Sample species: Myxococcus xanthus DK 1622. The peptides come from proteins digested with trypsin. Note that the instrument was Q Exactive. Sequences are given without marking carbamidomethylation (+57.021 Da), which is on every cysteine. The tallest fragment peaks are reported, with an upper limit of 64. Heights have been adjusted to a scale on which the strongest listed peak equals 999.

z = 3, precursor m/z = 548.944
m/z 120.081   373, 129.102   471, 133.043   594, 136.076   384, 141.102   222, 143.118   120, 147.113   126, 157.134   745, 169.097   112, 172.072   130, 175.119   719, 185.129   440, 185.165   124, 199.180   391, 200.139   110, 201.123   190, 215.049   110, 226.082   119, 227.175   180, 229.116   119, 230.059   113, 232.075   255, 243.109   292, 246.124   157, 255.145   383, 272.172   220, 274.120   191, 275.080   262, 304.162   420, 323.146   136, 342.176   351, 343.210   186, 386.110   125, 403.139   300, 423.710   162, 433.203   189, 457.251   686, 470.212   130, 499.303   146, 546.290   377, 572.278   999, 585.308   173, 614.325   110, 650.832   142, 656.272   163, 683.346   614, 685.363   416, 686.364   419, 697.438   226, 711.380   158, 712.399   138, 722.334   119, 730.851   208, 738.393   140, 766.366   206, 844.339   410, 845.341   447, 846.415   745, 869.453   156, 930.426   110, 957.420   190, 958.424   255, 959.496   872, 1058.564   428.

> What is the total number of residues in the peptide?
Residue count: 13.

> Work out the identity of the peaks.
y1 +R	175.119
y2 +E	304.162
y3 +E	433.203
y4 +L	546.290
y5 +H	683.346
y5++	342.176
y6 +Y	846.415
y6++	423.710
y7 +L	959.496
y8 +V	1058.564
y10++ +NQ	650.832
y11++ +C	730.851
y12++ +A	766.366
b2 +IA	185.129
y9-NH3++	585.308
y11-NH3++	722.334
a2	157.134
internal CNQ	403.139
imm. C(cam)	133.043
imm. Y	136.076

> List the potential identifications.
IACNQVLYHLEER (confident)
Probable second peptide in the scan: AGGHFGEMGLIDNAPR (3+, m/z 547.93): y2 272.172, b4 323.146, y3 343.210, y4 457.251, b5 470.212, y5 572.278, y6 685.363, b9 844.339, b10 957.420